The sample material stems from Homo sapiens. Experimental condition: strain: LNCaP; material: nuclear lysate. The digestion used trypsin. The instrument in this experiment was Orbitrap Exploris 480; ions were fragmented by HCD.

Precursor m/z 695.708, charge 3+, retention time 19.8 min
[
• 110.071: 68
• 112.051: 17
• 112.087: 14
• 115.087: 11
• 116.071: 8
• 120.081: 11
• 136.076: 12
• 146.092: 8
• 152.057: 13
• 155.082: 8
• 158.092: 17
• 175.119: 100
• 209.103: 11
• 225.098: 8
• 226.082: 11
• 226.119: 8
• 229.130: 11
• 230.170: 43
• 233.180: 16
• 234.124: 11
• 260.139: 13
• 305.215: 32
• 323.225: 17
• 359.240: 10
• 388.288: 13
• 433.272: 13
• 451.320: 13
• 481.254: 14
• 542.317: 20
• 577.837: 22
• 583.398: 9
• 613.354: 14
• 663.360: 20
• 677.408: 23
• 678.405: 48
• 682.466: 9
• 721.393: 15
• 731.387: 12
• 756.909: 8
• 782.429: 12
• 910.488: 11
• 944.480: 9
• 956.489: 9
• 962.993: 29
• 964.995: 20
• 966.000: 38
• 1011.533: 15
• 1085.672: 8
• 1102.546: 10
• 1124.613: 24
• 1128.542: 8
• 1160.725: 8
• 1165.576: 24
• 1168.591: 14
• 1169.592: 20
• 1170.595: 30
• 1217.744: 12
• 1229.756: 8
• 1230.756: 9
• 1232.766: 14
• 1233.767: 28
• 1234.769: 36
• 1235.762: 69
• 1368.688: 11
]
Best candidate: [TMTpro]-QQREDITQSAQHALR, 99%
Modifications: a TMTpro tag on the N-terminus
Calculated monoisotopic mass: 2084.1048 Da
Cleavages seen: 9 of 14
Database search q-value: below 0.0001
Organism: Homo sapiens
Measured neutral mass: 2084.102 Da
Residues whose order the peaks leave open: Q2-R3, E4-D5, S9-A10, Q11-H12, A13-L14
Assignments: 175.12 = y_1, 359.24 = y_3, 782.43 = y_7, 910.49 = y_8, 1011.53 = y_9, 1124.61 = y_10, 1368.69 = y_12, 433.27 = b_1, 481.25 = b_5++, 731.39 = b_10++, 158.09 = y_1-NH3, 944.48 = b_5-NH3, 110.07 = H immonium, 112.09 = R-NH3 immonium, 305.22 = whole tag